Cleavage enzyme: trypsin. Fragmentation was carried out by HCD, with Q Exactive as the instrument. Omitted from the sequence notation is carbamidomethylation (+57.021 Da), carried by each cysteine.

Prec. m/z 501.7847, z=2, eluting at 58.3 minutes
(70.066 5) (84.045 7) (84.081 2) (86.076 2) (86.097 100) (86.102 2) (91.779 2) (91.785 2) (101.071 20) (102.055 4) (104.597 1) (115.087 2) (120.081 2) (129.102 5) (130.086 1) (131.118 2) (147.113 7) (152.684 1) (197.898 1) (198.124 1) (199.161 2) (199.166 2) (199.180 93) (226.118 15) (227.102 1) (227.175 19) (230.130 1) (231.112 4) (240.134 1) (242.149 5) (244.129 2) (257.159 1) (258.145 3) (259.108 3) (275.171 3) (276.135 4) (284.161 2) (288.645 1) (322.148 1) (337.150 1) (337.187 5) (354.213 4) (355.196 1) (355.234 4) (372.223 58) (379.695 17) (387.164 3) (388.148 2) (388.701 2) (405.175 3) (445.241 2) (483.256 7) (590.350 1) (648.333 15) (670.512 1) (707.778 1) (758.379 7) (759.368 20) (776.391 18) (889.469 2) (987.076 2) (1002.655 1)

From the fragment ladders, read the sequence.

The precursor ion at m/z 501.7847 carries charge 2+, so its neutral mass is 1001.555 Da.

y series (read from the C-terminus; start 19.018, water plus a proton):
y1 147.113: +128.095 = K
y2 275.171: +128.058 = Q
y3 372.223: +97.052 = P
y5 648.333: +276.110 = possibly E + F
y6 776.391: +128.058 = Q
y7 889.469: +113.078 = L/I
What remains between the final y ion and the whole peptide (MH+)? 113.09 = L/I

b series (read from the N-terminus; start 1.007, a proton):
b2 227.175: +226.168 = possibly L/I + L/I
b3 355.234: +128.059 = Q

Partial sequence: LLQ{276.110}PQK. L = Leu or Ile.

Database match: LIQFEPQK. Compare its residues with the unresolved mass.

The gap of 276.110 is FE, calculated 276.111.
Calculated mass 1001.555 Da; observed 1001.555 Da.

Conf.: 99%
Matched peaks: 70.066: imm(P), 84.045: imm(E-H2O), 84.081: imm(K-NH3), 86.097: imm(L/I), 101.071: imm(Q), 102.055: imm(E), 120.081: imm(F), 129.102: y1-H2O, 130.086: y1-NH3, 147.113: y1, 198.124: int(PQ-CO), 199.180: a2, 226.118: int(PQ), 227.102: int(EP), 227.175: b2, 242.149: int(IQ), 257.159: y2-H2O, 258.145: y2-NH3, 275.171: y2, 276.135: int(QF), 354.213: y3-H2O, 355.196: y3-NH3, 355.234: b3, 372.223: y3, 379.695: y6-H2O 2+, 387.164: int(QFE-H2O), 388.701: y6 2+, 405.175: int(QFE), 445.241: y7 2+, 483.256: y4-H2O, 648.333: y5, 758.379: y6-H2O, 759.368: y6-NH3, 776.391: y6, 889.469: y7